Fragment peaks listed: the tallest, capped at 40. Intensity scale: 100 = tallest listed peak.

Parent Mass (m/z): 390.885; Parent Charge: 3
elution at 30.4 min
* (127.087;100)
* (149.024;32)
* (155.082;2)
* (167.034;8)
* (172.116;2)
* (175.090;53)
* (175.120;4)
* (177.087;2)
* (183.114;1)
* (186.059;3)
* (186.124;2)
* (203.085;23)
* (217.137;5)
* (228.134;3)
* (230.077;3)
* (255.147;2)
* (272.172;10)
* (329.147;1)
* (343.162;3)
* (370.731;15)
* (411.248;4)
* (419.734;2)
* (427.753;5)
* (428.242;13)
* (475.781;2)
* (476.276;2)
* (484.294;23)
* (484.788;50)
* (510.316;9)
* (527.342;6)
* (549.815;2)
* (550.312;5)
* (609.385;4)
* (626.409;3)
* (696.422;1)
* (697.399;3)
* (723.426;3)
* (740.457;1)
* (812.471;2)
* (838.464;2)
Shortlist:
1) AMLN(deam)NVVRPR: confident, 99%
Mods: deamidation on N4
Intensity explained: 52%
Bonds covered: 8 of 9
From protein: Protein HTATIP2 (HTATIP2, Q9BUP3)
Position in protein: 209-218
Precursor neutral mass: 1169.633 Da
What each peak is: a2 (175.090) | y1 (175.120) | b2 (203.085) | N(deam)N internal (230.077) | y2-NH3 (255.147) | y2 (272.172) | N(deam)NV internal (329.147) | LN(deam)N internal (343.162) | y6 2+ (370.731) | y3-NH3 (411.248) | y7-NH3 2+ (419.734) | y7 2+ (428.242) | y8-NH3 2+ (476.276) | y8 2+ (484.788) | y4-NH3 (510.316) | y4 (527.342) | y9 2+ (550.312) | y5-NH3 (609.385) | y5 (626.409) | y6-NH3 (723.426) | y6 (740.457) | y7-NH3 (838.464)

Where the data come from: The sample analysed here came from Homo sapiens. The protease here was trypsin. Peptides were fragmented with HCD.